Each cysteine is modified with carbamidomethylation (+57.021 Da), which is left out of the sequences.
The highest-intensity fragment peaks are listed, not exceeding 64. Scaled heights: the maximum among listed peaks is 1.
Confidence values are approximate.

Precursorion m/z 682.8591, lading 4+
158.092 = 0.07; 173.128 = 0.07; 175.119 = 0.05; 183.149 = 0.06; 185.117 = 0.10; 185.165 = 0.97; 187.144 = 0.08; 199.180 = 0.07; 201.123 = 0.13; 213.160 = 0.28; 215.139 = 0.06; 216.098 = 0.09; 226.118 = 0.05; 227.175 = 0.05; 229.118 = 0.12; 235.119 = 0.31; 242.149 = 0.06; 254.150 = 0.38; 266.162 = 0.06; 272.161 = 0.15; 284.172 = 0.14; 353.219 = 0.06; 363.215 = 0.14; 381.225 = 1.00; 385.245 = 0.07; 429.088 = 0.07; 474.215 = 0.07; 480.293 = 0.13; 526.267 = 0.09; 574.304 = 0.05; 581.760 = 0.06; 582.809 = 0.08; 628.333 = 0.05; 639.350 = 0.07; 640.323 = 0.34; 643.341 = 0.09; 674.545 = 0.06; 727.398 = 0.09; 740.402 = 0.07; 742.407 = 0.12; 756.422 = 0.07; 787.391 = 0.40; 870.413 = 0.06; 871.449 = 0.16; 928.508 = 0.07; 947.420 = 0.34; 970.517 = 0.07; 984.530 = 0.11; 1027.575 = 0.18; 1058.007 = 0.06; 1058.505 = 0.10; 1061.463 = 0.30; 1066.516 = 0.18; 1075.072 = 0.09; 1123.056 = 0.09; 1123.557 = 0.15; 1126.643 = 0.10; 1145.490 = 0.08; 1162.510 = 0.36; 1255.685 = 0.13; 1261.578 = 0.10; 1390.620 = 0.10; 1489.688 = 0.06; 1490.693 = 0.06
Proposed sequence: VIGTLLGSVDKGVVEVTNCFCVPHK
Match confidence: secure, 99%
Calculated monoisotopic mass: 2727.4088 Da | Taxon: Drosophila melanogaster
Ion assignments: 173.13 [internal VT-CO], 185.17 [a_2], 187.14 [internal TL-CO], 199.18 [internal LL-CO], 201.12 [internal VT], 213.16 [b_2], 215.14 [internal TL], 216.10 [internal TN], 227.18 [internal LL], 229.12 [internal VE], 235.12 [internal PH], 254.15 [internal IGT-H2O], 266.16 [y_2-H2O], 272.16 [internal IGT], 284.17 [y_2], 353.22 [b_4-H2O], 363.22 [y_3-H2O], 381.23 [y_3], 385.25 [internal IGTL], 474.22 [y_7++], 480.29 [y_4], 581.76 [y_9++], 640.32 [y_5], 787.39 [y_6], 947.42 [y_7], 1058.01 [y_19-NH3++], 1058.51 [y_19-NH3++ 13C], 1061.46 [y_8], 1066.52 [y_19++], 1123.06 [y_20++], 1123.56 [y_20++ 13C], 1145.49 [y_9-NH3], 1162.51 [y_9], 1261.58 [y_10], 1390.62 [y_11], 1489.69 [y_12], 1490.69 [y_12 13C]

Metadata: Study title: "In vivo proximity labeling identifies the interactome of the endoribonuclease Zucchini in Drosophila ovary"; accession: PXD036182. The sample derives from Drosophila melanogaster. Ovaries lysed in SDS, acetone precipitated, urea denatured, reduced, alkylated, trypsin digested; biotinylated peptides enriched on streptavidin beads and eluted with acetonitrile/TFA; label-free LC-MS/MS on Orbitrap Eclipse. Sample conditions: material: ovary; genotype: transgenic Zucchini-TurboID; treatment: bait: Zucchini-TurboID; extract: streptavidin-enriched biotinylated peptides. The protease here was trypsin. Mass spectrometer Orbitrap Eclipse, fragmentation HCD.